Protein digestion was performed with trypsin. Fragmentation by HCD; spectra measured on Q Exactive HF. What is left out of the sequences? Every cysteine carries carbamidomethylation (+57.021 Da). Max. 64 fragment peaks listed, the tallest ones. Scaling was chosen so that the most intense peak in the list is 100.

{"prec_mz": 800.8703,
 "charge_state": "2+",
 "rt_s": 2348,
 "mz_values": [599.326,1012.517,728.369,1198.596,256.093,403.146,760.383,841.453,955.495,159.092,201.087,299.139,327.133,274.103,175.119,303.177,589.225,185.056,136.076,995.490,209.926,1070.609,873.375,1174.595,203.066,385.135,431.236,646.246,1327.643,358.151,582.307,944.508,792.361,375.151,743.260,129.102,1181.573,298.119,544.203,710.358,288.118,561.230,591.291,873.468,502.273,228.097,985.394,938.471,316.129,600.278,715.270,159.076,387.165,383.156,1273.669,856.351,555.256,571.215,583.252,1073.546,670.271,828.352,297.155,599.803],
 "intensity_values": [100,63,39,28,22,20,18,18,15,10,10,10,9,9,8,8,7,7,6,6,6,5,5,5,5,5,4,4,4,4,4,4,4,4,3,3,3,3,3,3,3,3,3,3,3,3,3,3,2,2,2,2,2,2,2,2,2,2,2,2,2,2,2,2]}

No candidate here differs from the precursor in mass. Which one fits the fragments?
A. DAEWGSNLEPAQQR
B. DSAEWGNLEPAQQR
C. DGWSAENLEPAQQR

Candidate B, DSAEWGNLEPAQQR. Number of matched b and y ions: 10 for A, 18 for B and 10 for C.

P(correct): 0.99
Ions assigned: int. SA = 159.076, immonium W = 159.092, y1 = 175.119, b2-H2O = 185.056, int. AE = 201.087, b2 = 203.066, b3-H2O = 256.093, b3 = 274.103, int. SAE = 288.118, int. PAQ = 297.155, int. EW-H2O = 298.119, y2 = 303.177, int. EW = 316.129, int. WGN = 358.151, a4 = 375.151, b4-H2O = 385.135, int. AEW = 387.165, b4 = 403.146, y3 = 431.236, y4 = 502.273, a5 = 561.230, b5-H2O = 571.215, b5 = 589.225, y10-NH3++ = 591.291, y5 = 599.326, y10++ = 599.803, b6 = 646.246, y6-H2O = 710.358, y6 = 728.369, b7-NH3 = 743.260, p-NH3++ = 792.361, y7 = 841.453, b8-NH3 = 856.351, b8 = 873.375, y8-NH3 = 938.471, y8 = 955.495, b9-NH3 = 985.394, y9-NH3 = 995.490, y9 = 1012.517, y10-NH3 = 1181.573, y10 = 1198.596, y11 = 1327.643